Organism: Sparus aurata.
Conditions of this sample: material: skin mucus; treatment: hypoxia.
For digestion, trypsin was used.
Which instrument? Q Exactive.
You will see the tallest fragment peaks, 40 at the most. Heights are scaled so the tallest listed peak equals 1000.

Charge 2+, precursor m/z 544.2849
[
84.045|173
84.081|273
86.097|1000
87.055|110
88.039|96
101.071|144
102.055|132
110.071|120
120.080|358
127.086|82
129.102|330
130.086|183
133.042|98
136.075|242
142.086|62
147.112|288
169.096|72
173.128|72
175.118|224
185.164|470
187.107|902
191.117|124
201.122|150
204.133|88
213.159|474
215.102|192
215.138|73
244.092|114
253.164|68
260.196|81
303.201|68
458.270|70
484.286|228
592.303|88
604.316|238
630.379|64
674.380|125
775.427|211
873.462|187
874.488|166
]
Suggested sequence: DVDQLQEIK (confidence 99%)
Molecular formula: C46H78N12O18 | Precursor mass error: -0.4 ppm | Species: Sparus aurata | Observed mass: 1086.555 Da | Stretches of unproven order: D1-V2, D3-Q4, L5-E7
Interpreted peaks: imm. L/I at 86.097 | a2+ at 187.107 | y1-H2O+ at 129.102 | y1+ at 147.112 | imm. K-NH3 at 84.081 | b2+ at 215.102 | y7+ at 873.462 | y1-NH3+ at 130.086 | imm. E-H2O at 84.045 | imm. Q at 101.071 | imm. E at 102.055 | a1+ at 88.039 | y2+ at 260.196 | y5+ at 630.379